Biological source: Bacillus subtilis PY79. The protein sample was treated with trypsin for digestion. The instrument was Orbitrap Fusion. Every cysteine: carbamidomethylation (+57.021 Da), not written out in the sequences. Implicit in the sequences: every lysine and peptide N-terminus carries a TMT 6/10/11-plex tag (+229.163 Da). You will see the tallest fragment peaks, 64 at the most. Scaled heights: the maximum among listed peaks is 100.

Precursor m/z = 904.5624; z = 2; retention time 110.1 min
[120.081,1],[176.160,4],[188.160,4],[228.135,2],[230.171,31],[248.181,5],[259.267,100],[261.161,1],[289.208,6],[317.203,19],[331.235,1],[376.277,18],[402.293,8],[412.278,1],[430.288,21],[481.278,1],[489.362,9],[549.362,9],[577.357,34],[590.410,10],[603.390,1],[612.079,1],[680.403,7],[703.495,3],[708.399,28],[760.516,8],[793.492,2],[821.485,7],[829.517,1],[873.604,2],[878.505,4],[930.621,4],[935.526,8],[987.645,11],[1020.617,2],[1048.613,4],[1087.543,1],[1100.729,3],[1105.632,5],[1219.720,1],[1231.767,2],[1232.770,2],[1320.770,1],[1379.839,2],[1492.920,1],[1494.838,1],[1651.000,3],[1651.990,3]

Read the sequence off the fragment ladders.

The neutral mass calculated from the precursor m/z 904.5624 and charge 2+ is 1807.110 Da.

Reading the y ions from the C-terminus, with water plus a proton (19.018) as the start:
y1 376.277: +357.259 = K(+229.16)
y2 489.362: +113.085 = L/I
y3 590.410: +101.048 = T
y4 703.495: +113.085 = L/I
y5 760.516: +57.021 = G
y6 873.604: +113.088 = L/I
y7 930.621: +57.017 = G
y8 987.645: +57.024 = G
y9 1100.729: +113.084 = L/I
y10 1231.767: +131.038 = M
Gap from the last y ion to MH+: 576.35 = an unread stretch

Reading the b ions from the N-terminus, with a proton (1.007) as the start:
b1 317.203: +316.196 = S with the terminal +229.16
b2 430.288: +113.085 = L/I
b3 577.357: +147.069 = F
b4 708.399: +131.042 = M
b5 821.485: +113.086 = L/I
b6 878.505: +57.020 = G
b7 935.526: +57.021 = G
b8 1048.613: +113.087 = L/I
b9 1105.632: +57.019 = G

The matching peptide is SLFMIGGLGLTLK; 1807.105 Da is its calculated mass. Caveat: nothing in these steps tells L from I.

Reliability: confident
Peak assignments: 120.081 [imm F] | 228.135 [int IGG] | 230.171 [cleaved tag] | 261.161 [int LF] | 289.208 [a1] | 317.203 [b1] | 376.277 [y1] | 402.293 [a2] | 412.278 [b2-H2O] | 430.288 [b2] | 489.362 [y2] | 549.362 [a3] | 577.357 [b3] | 590.410 [y3] | 680.403 [a4] | 703.495 [y4] | 708.399 [b4] | 760.516 [y5] | 793.492 [a5] | 821.485 [b5] | 873.604 [y6] | 878.505 [b6] | 930.621 [y7] | 935.526 [b7] | 987.645 [y8] | 1020.617 [a8] | 1048.613 [b8] | 1100.729 [y9] | 1105.632 [b9] | 1231.767 [y10] | 1232.770 [y10 isotope]